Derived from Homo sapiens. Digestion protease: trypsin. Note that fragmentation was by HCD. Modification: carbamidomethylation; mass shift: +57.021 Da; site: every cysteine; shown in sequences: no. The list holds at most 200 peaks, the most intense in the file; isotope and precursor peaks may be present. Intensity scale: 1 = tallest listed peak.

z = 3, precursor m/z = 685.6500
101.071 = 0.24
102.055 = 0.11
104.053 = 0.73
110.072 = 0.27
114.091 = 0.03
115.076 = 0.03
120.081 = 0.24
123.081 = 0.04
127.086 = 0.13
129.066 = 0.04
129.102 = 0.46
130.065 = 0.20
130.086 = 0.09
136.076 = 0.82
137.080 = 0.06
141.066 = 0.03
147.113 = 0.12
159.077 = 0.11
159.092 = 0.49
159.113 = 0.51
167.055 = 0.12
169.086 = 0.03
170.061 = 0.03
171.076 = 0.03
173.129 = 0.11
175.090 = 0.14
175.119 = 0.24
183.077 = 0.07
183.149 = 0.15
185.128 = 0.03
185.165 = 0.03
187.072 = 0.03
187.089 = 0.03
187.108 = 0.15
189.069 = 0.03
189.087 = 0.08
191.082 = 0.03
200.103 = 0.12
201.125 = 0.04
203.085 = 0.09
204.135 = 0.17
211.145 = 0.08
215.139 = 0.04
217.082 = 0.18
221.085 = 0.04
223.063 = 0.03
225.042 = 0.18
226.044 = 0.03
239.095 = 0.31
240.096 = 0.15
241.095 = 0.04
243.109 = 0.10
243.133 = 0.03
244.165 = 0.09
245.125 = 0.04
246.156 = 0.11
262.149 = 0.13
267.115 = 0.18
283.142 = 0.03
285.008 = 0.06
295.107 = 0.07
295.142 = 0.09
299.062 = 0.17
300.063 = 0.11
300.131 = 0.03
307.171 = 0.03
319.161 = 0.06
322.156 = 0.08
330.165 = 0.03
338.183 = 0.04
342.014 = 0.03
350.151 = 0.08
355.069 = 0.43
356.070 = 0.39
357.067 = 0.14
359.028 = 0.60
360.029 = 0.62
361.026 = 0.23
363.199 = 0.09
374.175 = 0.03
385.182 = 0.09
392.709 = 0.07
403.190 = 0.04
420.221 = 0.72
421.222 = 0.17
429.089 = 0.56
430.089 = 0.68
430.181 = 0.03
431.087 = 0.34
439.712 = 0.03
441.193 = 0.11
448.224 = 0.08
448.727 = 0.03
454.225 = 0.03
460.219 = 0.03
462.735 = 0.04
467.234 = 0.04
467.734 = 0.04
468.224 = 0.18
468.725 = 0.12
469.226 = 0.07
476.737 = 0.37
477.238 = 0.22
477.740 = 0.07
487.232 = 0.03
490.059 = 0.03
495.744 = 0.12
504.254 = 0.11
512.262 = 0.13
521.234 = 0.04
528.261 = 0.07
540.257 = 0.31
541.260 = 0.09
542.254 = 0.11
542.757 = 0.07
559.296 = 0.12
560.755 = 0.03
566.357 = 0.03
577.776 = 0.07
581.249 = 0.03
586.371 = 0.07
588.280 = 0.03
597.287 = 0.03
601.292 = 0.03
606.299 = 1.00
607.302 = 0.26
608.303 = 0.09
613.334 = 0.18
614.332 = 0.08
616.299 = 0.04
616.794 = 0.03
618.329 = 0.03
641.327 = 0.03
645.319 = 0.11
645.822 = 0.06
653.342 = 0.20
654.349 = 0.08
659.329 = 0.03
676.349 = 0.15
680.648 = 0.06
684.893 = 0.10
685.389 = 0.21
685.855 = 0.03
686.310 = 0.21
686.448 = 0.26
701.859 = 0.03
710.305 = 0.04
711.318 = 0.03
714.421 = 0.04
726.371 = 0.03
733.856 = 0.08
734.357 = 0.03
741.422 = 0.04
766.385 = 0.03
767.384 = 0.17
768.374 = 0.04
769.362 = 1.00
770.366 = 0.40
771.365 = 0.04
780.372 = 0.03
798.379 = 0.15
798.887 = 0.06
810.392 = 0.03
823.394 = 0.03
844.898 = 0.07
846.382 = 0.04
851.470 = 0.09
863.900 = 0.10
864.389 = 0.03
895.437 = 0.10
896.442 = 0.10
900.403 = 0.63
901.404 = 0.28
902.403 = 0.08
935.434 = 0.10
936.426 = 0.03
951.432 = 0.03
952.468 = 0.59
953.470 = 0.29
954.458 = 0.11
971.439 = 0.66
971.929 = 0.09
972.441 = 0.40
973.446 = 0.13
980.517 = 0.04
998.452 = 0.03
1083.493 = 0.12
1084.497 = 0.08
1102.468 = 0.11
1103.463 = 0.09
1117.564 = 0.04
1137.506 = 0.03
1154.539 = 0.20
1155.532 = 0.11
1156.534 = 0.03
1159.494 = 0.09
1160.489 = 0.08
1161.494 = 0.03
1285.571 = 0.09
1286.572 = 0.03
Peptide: AMTHVINQGMAMYWGTSR with an M+1 precursor (90%)
Cleavages seen: 15 of 17; Precursor neutral mass: 2053.928 Da (M+1 peak); Order taken from the database: A1-M2, T3-H4
Assignments: y1 at 175.12, y2 at 262.15, y3 at 363.20, y4 at 420.22, y5 at 606.30, y6 at 769.36, y6^2 at 385.18, y7 at 900.40, y8 at 971.44, y9 at 1102.47, y10 at 1159.49, b2 at 203.09, b4 at 441.19, b5 at 540.26, b6 at 653.34, b7 at 767.38, b8 at 895.44, b8^2 at 448.22, b9 at 952.47, b9^2 at 476.74, b10 at 1083.49, b10^2 at 542.25, b11 at 1154.54, b11^2 at 577.78, b12 at 1285.57, b15^2 at 846.38, y2-NH3 at 245.13, y4-NH3 at 403.19, y5-H2O at 588.28, y5-NH3^2 at 295.14, y14-H2O^2 at 798.38, b8-NH3^2 at 439.71, b9-NH3 at 935.43, b9-NH3^2 at 468.22, b11-NH3 at 1137.51, a2 at 175.09, a5 at 512.26, int GT-H2O at 141.07, int GT at 159.08, int TS-H2O at 171.08, int GM at 189.07, int TS at 189.09, int NQ at 243.11, int NQG at 300.13, int YW-CO at 322.16, int THV at 338.18, int YW at 350.15, imm. Q at 101.07, imm. M at 104.05, imm. H at 110.07, imm. Y at 136.08, imm. W at 159.09, imm. Y 13C at 137.08, y4 13C at 421.22, b8^2 13C at 448.73, b9-NH3^2 13C at 468.73, b9-NH3^2 13C2 at 469.23, b9^2 13C at 477.24, b9^2 13C2 at 477.74, b5 13C at 541.26, b10^2 13C at 542.76, y5 13C at 607.30, y5 13C2 at 608.30, b6 13C at 654.35, y6 13C at 770.37, y6 13C2 at 771.37, y14-H2O^2 13C at 798.89, b8 13C at 896.44, y7 13C at 901.40, y7 13C2 at 902.40, b9 13C at 953.47, y8 13C at 972.44, y8 13C2 at 973.45, b10 13C at 1084.50, y9 13C at 1103.46, b11 13C at 1155.53, b11 13C2 at 1156.53, y10 13C at 1160.49, y10 13C2 at 1161.49, b12 13C at 1286.57